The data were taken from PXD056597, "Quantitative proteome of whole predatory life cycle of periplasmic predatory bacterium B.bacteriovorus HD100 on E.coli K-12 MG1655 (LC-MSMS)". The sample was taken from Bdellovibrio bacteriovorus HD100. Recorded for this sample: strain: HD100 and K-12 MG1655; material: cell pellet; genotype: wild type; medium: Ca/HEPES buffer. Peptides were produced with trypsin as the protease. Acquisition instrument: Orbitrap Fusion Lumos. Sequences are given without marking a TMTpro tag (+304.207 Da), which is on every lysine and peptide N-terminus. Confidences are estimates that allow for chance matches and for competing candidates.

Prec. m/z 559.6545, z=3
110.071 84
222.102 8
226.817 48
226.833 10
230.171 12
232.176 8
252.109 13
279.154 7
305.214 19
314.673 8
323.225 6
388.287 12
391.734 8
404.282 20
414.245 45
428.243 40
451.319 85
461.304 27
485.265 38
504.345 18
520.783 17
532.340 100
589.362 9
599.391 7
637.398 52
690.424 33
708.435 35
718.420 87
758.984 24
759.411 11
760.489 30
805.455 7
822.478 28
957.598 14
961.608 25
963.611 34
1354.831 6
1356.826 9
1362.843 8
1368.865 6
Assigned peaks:
| m/z | ion |
|---|---|
| 110.071 | imm(H) |
| 252.109 | HN internal |
| 305.214 | cleaved tag |
| 404.282 | b1 |
| 428.243 | b5²⁺ |
| 451.319 | y1 |
| 461.304 | b2 |
| 485.265 | b6²⁺ |
| 504.345 | a3 |
| 520.783 | b7²⁺ |
| 532.340 | b3 |
| 637.398 | y2 |
| 690.424 | y3-H2O |
| 708.435 | y3 |
| 718.420 | b4 |
| 805.455 | y4-NH3 |
| 822.478 | y4 |
Best hit: VGAWHNAWK
How sure: almost certain, 99%
Modifications: only the fixed ones
Theoretical neutral mass: 1675.9444 Da
Precursor error: -1.6 ppm
Bonds covered: 8 of 8
Taxon: Bdellovibrio bacteriovorus
Observed mass: 1675.942 Da